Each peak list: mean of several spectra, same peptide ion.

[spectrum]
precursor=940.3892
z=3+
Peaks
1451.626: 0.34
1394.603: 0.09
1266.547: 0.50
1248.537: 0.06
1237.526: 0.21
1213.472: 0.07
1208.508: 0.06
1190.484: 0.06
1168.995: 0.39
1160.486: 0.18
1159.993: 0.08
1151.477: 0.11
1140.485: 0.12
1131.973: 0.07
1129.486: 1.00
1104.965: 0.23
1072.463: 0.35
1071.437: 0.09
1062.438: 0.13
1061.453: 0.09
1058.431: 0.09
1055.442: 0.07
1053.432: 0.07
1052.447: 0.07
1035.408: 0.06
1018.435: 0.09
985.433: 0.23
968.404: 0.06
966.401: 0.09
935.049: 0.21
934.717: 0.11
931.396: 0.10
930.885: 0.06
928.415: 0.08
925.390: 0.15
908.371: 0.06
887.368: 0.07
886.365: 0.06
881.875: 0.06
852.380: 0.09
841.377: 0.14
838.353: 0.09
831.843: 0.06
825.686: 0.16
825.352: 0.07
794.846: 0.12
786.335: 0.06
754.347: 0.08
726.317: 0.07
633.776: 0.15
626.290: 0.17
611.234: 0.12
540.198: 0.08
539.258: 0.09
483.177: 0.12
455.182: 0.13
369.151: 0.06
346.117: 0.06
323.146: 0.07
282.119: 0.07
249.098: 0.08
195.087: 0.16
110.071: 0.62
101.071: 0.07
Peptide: C[Carbamidomethyl]GQHGASSGQSSSHGQHGSGSSQSSGYGR, 99%
Molecular formula: C107H163N43O46S | Theoretical neutral mass: 2818.1458 Da | Share of listed intensity explained: 82% | Organism: Homo sapiens | Order taken from the database: C1-Q3, S8-Q10, S25-R29
What each peak is: 539.26 (y5), 626.29 (y6 +S), 754.35 (y7 +Q), 841.38 (y8 +S), 928.42 (y9 +S), 985.43 (y10 +G), 1072.46 (y11 +S), 1129.49 (y12 +G), 1266.55 (y13 +H), 633.78 (y13++), 1394.60 (y14 +Q), 1451.63 (y15 +G), 726.32 (y15++), 794.85 (y16++ +H), 881.88 (y18++ +SS), 925.39 (y19++ +S), 1061.45 (y22++ +SGQ), 1104.97 (y23++ +S), 1140.49 (y24++ +A), 1169.00 (y25++ +G), 1237.53 (y26++ +H), 825.35 (y26+++), 346.12 (b3 +C[Carbamidomethyl]GQ), 483.18 (b4 +H), 540.20 (b5 +G), 611.23 (b6 +A), 968.40 (y10-NH3), 1055.44 (y11-NH3), 1248.54 (y13-H2O), 786.34 (y16-NH3++), 1052.45 (y22-H2O++), 1159.99 (y25-H2O++), 1160.49 (y25-NH3++), 1213.47 (b13-H2O), 455.18 (a4), 934.72 (parent-NH3+++), 195.09 (int(HG)), 282.12 (int(SHG)), 323.15 (int(GQH)), 369.15 (int(SSHG)), 101.07 (immonium Q), 110.07 (immonium H), 825.69 (y26+++ isotope), 935.05 (parent-NH3+++ isotope)

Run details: The sample originates from Homo sapiens. MS2 fragmentation method: HCD.